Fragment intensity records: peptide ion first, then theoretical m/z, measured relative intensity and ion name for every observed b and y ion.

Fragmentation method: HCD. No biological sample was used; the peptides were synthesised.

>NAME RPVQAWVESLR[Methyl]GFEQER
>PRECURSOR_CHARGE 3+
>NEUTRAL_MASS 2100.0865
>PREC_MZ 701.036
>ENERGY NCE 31
175.119 / 66 (y1)
369.706 / 11 (b6^2+)
432.220 / 22 (y3)
481.288 / 3 (b4)
552.325 / 22 (b5)
568.296 / 73 (y9^2+)
668.878 / 16 (b11^2+)
682.352 / 25 (y11^2+)
697.389 / 4 (b12^2+)
708.331 / 5 (y5)
738.405 / 20 (b6)
765.353 / 53 (y6)
770.923 / 5 (b13^2+)
775.392 / 11 (y12^2+)
810.910 / 4 (y13^2+)
835.444 / 48 (b14^2+)
837.473 / 11 (b7)
874.939 / 11 (y14^2+)
899.473 / 22 (b15^2+)
924.474 / 5 (y15^2+)
963.995 / 59 (b16^2+)
966.516 / 29 (b8)
973.000 / 100 (y16^2+)
1053.548 / 11 (b9)
1166.632 / 5 (b10)

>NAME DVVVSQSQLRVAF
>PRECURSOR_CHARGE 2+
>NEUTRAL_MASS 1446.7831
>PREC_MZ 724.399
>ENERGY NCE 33
166.086 / 27 (y1)
215.103 / 100 (b2)
237.123 / 12 (y2)
314.171 / 93 (b3)
336.192 / 1 (y3)
413.239 / 16 (b4)
492.293 / 18 (y4)
500.271 / 4 (b5)
556.807 / 2 (b10^2+)
605.377 / 13 (y5)
628.330 / 1 (b6)
715.362 / 3 (b7)
733.436 / 11 (y6)
820.468 / 36 (y7)
948.526 / 15 (y8)
1035.558 / 78 (y9)
1112.606 / 7 (b10)
1134.627 / 38 (y10)
1211.674 / 2 (b11)
1233.695 / 8 (y11)
1282.711 / 1 (b12)

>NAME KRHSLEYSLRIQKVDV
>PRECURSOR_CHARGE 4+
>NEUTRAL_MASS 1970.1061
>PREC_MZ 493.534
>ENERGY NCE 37
118.086 / 83 (y1)
211.635 / 34 (b3^2+)
233.113 / 100 (y2)
255.151 / 37 (b4^2+)
285.203 / 26 (b2)
311.693 / 43 (b5^2+)
353.217 / 20 (y9^3+)
376.214 / 43 (b6^2+)
422.262 / 23 (b3)
424.239 / 26 (b10^3+)
457.746 / 26 (b7^2+)
460.277 / 20 (y4)
485.806 / 37 (y8^2+)
501.262 / 23 (b8^2+)
504.620 / 26 (b12^3+)
529.322 / 31 (y9^2+)
547.318 / 20 (b13^3+)
562.977 / 9 (y14^3+)
580.341 / 29 (b14^3+)
588.335 / 11 (y5)
610.854 / 29 (y10^2+)
618.683 / 14 (b15^3+)
622.378 / 23 (b5)
635.854 / 29 (b10^2+)
675.375 / 20 (y11^2+)
692.396 / 14 (b11^2+)
751.421 / 31 (b6)
756.426 / 69 (b12^2+)
820.473 / 60 (b13^2+)
1057.636 / 14 (y9)

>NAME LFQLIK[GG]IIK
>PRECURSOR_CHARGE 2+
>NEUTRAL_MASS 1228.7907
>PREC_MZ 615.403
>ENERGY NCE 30
147.113 / 41 (y1)
260.197 / 17 (y2)
261.160 / 50 (b2)
373.281 / 10 (y3)
389.218 / 45 (b3)
485.326 / 12 (y7^2+)
502.302 / 18 (b4)
558.861 / 26 (y8^2+)
615.419 / 74 (y4)
728.503 / 49 (y5)
841.587 / 84 (y6)
969.646 / 100 (y7)
1116.714 / 11 (y8)

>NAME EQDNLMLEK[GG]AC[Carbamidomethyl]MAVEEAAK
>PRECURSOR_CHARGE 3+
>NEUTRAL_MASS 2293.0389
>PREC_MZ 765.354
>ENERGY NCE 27
147.113 / 12 (y1)
218.150 / 8 (y2)
258.108 / 14 (b2)
289.187 / 10 (y3)
418.230 / 14 (y4)
504.728 / 7 (y9^2+)
547.272 / 34 (y5)
646.341 / 46 (y6)
661.316 / 39 (y11^2+)
717.378 / 79 (y7)
725.837 / 28 (y12^2+)
731.303 / 6 (b6)
782.379 / 39 (y13^2+)
844.387 / 8 (b7)
847.899 / 44 (y14^2+)
848.418 / 100 (y8)
904.441 / 20 (y15^2+)
973.430 / 8 (b8)
1008.449 / 79 (y9)
1018.976 / 29 (y17^2+)
1079.486 / 58 (y10)
1321.624 / 11 (y11)
1450.667 / 8 (y12)

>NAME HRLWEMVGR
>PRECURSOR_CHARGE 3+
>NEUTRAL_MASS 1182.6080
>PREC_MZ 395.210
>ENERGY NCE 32
147.587 / 21 (b2^2+)
166.108 / 2 (y3^2+)
175.119 / 44 (y1)
204.129 / 7 (b3^2+)
231.628 / 2 (y4^2+)
232.140 / 61 (y2)
294.167 / 49 (b2)
297.169 / 38 (b4^2+)
331.209 / 97 (y3)
361.690 / 54 (b5^2+)
407.251 / 23 (b3)
427.211 / 14 (b6^2+)
462.249 / 100 (y4)
523.782 / 33 (y8^2+)
591.292 / 45 (y5)
593.331 / 29 (b4)
722.373 / 35 (b5)
777.371 / 10 (y6)
853.414 / 7 (b6)
890.455 / 5 (y7)

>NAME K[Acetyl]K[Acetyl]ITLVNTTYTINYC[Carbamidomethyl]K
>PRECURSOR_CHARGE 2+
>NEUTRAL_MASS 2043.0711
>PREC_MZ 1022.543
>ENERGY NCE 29
307.143 / 15 (y2)
341.218 / 100 (b2)
454.302 / 53 (b3)
470.207 / 13 (y3)
555.350 / 21 (b4)
584.250 / 38 (y4)
668.434 / 10 (b5)
697.334 / 15 (y5)
767.503 / 12 (b6)
798.381 / 23 (y6)
881.545 / 3 (b7)
961.445 / 13 (y7)
1062.492 / 15 (y8)
1163.540 / 15 (y9)
1277.583 / 52 (y10)
1376.651 / 39 (y11)
1489.736 / 18 (y12)
1590.783 / 37 (y13)
1703.867 / 24 (y14)

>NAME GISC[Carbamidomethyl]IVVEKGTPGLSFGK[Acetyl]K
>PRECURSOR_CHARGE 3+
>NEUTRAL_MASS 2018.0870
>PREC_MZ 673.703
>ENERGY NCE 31
147.113 / 25 (y1)
171.113 / 31 (b2)
258.145 / 23 (b3)
317.218 / 9 (y2)
374.240 / 18 (y3)
438.253 / 50 (y8^2+)
521.308 / 18 (y4)
531.260 / 5 (b5)
581.335 / 29 (y11^2+)
608.340 / 41 (y5)
630.328 / 7 (b6)
645.856 / 21 (y12^2+)
695.390 / 33 (y13^2+)
721.424 / 7 (y6)
744.925 / 73 (y14^2+)
778.446 / 21 (y7)
801.467 / 36 (y15^2+)
875.499 / 100 (y8)
881.482 / 25 (y16^2+)
924.998 / 58 (y17^2+)
976.546 / 7 (y9)
1033.568 / 36 (y10)
1144.603 / 7 (b11)
1161.663 / 19 (y11)
1290.705 / 15 (y12)
1389.774 / 8 (y13)

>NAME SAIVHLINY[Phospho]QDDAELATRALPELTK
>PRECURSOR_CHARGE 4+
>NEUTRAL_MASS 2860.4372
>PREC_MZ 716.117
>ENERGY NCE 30
147.113 / 16 (y1)
159.076 / 25 (b2)
248.160 / 15 (y2)
272.160 / 10 (b3)
361.245 / 8 (y3)
508.288 / 21 (b5)
546.268 / 22 (b9^2+)
550.327 / 9 (y10^2+)
587.340 / 29 (y5)
606.869 / 23 (y11^2+)
621.372 / 29 (b6)
671.390 / 29 (y12^2+)
706.909 / 42 (y13^2+)
710.003 / 13 (y18^3+)
734.456 / 33 (b7)
764.422 / 54 (y14^2+)
821.936 / 100 (y15^2+)
831.079 / 21 (y21^3+)
834.407 / 5 (b22^3+)
848.499 / 31 (b8)
864.102 / 11 (y22^3+)
885.965 / 36 (y16^2+)
901.797 / 22 (y23^3+)
925.476 / 9 (y24^3+)
1007.480 / 12 (y17^2+)
1064.502 / 9 (y18^2+)
1091.529 / 14 (b9)